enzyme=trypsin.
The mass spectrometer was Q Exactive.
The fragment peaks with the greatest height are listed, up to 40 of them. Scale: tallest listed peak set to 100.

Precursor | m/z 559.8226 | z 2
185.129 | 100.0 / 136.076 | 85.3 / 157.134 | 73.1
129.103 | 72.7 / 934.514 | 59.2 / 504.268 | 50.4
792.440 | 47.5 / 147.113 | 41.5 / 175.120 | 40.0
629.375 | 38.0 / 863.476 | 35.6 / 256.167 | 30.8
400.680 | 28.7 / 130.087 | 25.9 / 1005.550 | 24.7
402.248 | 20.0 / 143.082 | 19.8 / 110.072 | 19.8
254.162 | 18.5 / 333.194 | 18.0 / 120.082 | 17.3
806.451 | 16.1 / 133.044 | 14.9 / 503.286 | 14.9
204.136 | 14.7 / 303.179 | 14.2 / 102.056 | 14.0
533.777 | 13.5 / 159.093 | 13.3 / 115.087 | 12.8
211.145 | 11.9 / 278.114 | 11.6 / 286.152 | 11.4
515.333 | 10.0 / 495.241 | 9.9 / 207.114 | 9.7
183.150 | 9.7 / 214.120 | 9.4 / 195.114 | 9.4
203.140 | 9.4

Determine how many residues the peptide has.
Length: 10 residues.

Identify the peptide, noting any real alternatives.
LAAAYNLVQR, 0.99

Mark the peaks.
int. AA-CO = 115.087, immonium Y = 136.076, int. AA = 143.082, a(2) = 157.134, y(1) = 175.120, b(2) = 185.129, int. AAA = 214.120, b(3) = 256.167, int. YN = 278.114, y(2)-NH3 = 286.152, y(2) = 303.179, y(3) = 402.248, y(4) = 515.333, y(5) = 629.375, y(6) = 792.440, y(7) = 863.476, y(8) = 934.514, y(9) = 1005.550

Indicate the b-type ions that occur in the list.
b2 and b3.

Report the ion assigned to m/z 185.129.
mz=185.129; ion=b(2); description=the first 2 residues (LA), charge 1+